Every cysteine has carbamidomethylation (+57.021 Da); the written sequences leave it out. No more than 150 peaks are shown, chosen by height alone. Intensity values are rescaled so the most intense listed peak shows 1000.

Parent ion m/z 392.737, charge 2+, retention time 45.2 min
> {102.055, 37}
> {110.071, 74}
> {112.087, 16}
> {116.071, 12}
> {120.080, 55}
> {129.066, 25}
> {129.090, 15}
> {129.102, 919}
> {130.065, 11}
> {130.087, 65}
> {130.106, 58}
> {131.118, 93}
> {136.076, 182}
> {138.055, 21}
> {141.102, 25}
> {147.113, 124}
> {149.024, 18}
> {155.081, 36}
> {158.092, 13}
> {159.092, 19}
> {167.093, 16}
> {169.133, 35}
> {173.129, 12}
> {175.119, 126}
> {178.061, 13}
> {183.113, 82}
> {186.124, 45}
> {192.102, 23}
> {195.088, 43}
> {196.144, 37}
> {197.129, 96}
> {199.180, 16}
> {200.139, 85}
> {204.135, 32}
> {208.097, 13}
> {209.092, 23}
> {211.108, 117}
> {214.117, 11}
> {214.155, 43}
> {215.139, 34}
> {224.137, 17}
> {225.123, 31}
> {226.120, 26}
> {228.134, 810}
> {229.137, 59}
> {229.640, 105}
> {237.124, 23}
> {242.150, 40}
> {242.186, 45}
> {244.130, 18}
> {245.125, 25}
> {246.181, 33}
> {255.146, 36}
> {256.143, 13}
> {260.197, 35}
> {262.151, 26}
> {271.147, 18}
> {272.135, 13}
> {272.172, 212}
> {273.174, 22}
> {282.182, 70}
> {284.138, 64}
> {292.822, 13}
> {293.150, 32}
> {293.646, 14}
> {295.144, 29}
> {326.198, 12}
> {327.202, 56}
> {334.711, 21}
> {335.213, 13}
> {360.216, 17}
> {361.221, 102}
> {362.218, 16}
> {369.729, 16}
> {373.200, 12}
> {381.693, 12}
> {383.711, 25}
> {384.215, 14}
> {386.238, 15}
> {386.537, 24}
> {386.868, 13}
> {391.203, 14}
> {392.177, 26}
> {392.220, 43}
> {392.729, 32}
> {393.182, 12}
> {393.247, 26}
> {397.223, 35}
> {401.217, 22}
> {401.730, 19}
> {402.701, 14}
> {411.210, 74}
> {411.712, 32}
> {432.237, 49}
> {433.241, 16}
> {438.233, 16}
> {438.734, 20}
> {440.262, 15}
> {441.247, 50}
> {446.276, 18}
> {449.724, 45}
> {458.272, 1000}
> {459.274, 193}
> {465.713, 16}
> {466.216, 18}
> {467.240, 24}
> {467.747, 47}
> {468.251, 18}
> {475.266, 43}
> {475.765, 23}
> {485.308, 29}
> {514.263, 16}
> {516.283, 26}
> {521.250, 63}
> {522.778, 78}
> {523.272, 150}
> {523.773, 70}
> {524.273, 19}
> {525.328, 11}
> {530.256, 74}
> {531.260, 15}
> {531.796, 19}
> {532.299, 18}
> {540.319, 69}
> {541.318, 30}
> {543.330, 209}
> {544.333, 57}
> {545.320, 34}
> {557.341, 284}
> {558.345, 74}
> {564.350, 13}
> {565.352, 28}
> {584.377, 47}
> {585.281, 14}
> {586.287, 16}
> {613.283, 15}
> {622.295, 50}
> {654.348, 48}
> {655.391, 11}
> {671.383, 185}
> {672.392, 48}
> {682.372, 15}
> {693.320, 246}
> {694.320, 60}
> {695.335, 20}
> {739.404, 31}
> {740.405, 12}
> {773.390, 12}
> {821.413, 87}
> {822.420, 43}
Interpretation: LNVPVSR
Match confidence: 99%
Runners-up: none close
Modified residues: none | Explained intensity: 38% | Bonds covered: 6 of 6 | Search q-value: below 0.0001 | Order not shown by the fragments: none
Identified fragments:
  458.27 y4
  228.13 b2
  557.34 y5
  459.27 y4 M+1
  671.38 y6
  175.12 y1
  211.11 b2-NH3
  229.64 y4 2+
  361.22 y3
  200.14 a2
  558.35 y5 M+1
  540.32 y5-NH3
  229.14 b2 M+1
  327.20 b3
  441.25 y4-NH3
  672.39 y6 M+1
  541.32 y5-NH3 M+1
  262.15 y2
  245.13 y2-NH3
  112.09 imm. R-NH3
  440.26 y4-H2O
  158.09 y1-NH3
Probably co-isolated: LQIKYEEPR [z=3] - b2 242.15, y2 272.17, y3 401.22, y4 530.26, y5 693.32, y6 821.41

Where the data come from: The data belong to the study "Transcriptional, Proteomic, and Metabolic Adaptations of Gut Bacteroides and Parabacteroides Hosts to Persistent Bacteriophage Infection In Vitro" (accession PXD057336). Peptides were produced with trypsin as the protease. How were the spectra acquired? On Orbitrap Exploris 480, using HCD.